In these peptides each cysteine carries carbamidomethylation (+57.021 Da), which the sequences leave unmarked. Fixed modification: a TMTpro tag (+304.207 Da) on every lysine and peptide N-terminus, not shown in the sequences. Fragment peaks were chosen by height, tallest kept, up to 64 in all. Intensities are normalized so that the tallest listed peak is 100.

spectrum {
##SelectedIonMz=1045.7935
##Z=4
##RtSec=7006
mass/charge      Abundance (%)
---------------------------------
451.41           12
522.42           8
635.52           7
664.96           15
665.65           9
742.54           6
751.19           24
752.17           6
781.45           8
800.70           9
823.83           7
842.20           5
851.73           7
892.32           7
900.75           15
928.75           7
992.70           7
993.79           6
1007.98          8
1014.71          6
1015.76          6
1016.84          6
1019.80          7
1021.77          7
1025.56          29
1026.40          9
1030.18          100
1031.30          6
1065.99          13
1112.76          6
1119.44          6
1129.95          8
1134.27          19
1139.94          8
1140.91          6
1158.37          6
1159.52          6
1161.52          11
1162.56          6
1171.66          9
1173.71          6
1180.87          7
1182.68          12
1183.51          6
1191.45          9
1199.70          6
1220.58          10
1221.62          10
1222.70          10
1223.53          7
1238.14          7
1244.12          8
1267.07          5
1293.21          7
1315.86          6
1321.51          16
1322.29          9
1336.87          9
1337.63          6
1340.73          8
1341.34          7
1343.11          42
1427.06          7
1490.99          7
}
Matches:
  MMVDKDGDVTVTNDGATILSM(+15.99)MDVDHQIAK via the M+1 peak	0.85
Mods: oxidation on M21; Elemental formula: C158[13C]21H299N39[15N]6O59S4; Calculated mass: 4178.1189 Da; Matched intensity: 27%; Source protein: T-complex protein 1 subunit epsilon (CCT5, P48643); Position in protein: 60-89; Observed mass: 4179.145 Da (M+1 peak); Order not shown by the fragments: M1-D4, K5-D6, G7-D8, T10-N13, G15-A16, T17-L19, M21-V24, D25-Q27
Fragment annotation: 451.41 [y_1], 522.42 [y_2], 635.52 [y_3], 664.96 [b_6^2], 751.19 [b_8^2], 781.45 [b_4], 800.70 [b_9^2], 900.75 [y_5 or b_11^2], 1007.98 [b_13^2], 1015.76 [y_6], 1025.56 [y_16^2], 1065.99 [b_14^2], 1129.95 [b_16^2], 1139.94 [y_18^2 or b_26^3], 1293.21 [b_19^2], 1336.87 [b_20^2]

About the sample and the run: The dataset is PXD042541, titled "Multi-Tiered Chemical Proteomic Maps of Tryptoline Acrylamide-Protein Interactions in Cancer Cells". Sample from Homo sapiens. Sample details: strain: Ramos; material: cells. Enzyme: trypsin. Frag. method: CID. Expect fragment mass errors of up to 0.5 m/z.